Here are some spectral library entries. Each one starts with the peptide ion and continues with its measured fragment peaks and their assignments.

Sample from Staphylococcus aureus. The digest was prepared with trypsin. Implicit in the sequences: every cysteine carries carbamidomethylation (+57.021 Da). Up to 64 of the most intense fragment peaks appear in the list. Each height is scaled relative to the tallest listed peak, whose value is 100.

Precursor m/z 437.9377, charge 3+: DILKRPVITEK
102.056	3	imm. E
104.054	4	?
120.081	7	?
129.102	33	y1-H2O
130.086	15	y1-NH3
136.076	12	?
141.102	7	?
143.119	3	?
147.113	20	y1
155.118	11	?
183.113	18	?
185.165	9	?
193.053	3	?
199.146	3	?
200.139	100	?
201.124	61	a2
205.098	3	?
210.025	5	?
213.161	3	?
228.134	29	?
229.118	11	b2
246.181	13	?
249.161	4	?
256.166	4	?
258.146	4	y2-H2O
262.152	5	?
265.155	5	?
268.165	5	?
293.149	4	?
304.166	10	?
327.202	13	?
361.903	3	y9³⁺
375.239	12	?
377.205	3	y3
386.243	5	?
393.251	4	?
399.598	3	y10³⁺
403.234	14	?
421.244	12	?
421.752	5	?
432.255	3	?
450.272	25	?
474.309	3	?
485.806	14	y8²⁺
502.306	3	?
528.312	4	?
531.315	6	?
533.846	3	?
542.349	42	y9²⁺
545.790	3	?
549.340	54	?
592.361	6	?
608.338	4	?
631.808	5	?
648.408	74	?
685.370	4	?
686.415	2	y6
688.348	5	?
707.496	3	?
761.487	4	?
771.476	12	?
772.489	4	?
808.547	3	?
937.586	4	?
P(correct): 99%